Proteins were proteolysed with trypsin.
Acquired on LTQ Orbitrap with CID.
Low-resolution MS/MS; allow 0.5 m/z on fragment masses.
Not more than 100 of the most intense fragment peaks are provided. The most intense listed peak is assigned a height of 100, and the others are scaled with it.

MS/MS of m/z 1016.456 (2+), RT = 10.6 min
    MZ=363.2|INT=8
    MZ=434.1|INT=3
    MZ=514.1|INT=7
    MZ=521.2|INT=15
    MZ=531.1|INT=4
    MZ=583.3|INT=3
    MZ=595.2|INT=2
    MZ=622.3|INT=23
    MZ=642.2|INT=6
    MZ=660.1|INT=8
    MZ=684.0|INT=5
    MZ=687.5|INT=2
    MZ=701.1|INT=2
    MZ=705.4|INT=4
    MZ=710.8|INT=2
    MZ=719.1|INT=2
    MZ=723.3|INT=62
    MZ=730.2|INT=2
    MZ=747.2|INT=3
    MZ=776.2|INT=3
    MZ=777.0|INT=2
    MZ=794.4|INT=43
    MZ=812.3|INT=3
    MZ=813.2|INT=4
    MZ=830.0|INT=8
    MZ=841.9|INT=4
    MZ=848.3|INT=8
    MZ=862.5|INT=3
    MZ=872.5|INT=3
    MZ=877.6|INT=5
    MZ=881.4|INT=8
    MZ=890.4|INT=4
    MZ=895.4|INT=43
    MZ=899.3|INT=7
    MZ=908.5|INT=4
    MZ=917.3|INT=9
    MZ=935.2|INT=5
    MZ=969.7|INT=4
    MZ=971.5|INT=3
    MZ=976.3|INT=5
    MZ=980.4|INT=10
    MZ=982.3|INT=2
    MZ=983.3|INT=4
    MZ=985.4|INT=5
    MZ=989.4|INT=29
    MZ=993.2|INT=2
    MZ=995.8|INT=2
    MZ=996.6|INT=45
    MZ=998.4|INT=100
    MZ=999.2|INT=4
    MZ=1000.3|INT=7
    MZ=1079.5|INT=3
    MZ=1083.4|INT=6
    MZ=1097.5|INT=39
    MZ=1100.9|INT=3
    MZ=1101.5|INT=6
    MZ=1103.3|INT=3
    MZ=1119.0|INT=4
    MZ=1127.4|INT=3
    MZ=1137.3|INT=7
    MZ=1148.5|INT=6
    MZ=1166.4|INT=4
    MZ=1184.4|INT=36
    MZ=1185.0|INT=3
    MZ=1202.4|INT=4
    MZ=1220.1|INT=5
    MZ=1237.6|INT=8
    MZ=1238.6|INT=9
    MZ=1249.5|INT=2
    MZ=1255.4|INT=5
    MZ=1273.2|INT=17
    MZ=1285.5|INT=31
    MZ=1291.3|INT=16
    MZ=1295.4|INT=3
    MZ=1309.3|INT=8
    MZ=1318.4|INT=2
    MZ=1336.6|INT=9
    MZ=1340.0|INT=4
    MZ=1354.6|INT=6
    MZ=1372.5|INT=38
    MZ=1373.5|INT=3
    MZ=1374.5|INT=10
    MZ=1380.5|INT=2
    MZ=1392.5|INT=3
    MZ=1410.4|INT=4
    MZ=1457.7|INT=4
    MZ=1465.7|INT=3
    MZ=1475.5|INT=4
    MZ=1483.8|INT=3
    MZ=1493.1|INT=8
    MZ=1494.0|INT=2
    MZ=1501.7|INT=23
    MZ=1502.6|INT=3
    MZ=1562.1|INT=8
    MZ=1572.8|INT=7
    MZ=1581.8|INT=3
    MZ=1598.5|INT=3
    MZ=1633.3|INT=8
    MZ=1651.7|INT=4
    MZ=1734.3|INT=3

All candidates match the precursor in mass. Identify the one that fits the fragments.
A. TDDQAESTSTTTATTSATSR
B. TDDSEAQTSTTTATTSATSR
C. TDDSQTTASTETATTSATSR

The answer is A, TDDQAESTSTTTATTSATSR. Matches among the b and y ions: 25 for A, 20 for B and 14 for C.

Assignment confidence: near certain, 99%
Ions assigned: y3 = 363.2, y4 = 434.1, y5 = 521.2, y6 = 622.3, y7 = 723.3, y8 = 794.4, y9 = 895.4, y10 = 996.6, y11 = 1097.5, y12 = 1184.4, y13 = 1285.5, y14 = 1372.5, y15 = 1501.7, y16 = 1572.8, b5 = 531.1, b6 = 660.1, b7 = 747.2, b8 = 848.3, b9 = 935.2, b12 = 1238.6, b13 = 1309.3, b16 = 1598.5, y7-H2O = 705.4, y11-H2O = 1079.5, y14-H2O = 1354.6, b5-NH3 = 514.1, b6-H2O = 642.2, b7-NH3 = 730.2, b9-H2O = 917.3, b13-H2O = 1291.3, b14-H2O = 1392.5, b17-H2O = 1651.7, y14 13C = 1373.5, y15 13C = 1502.6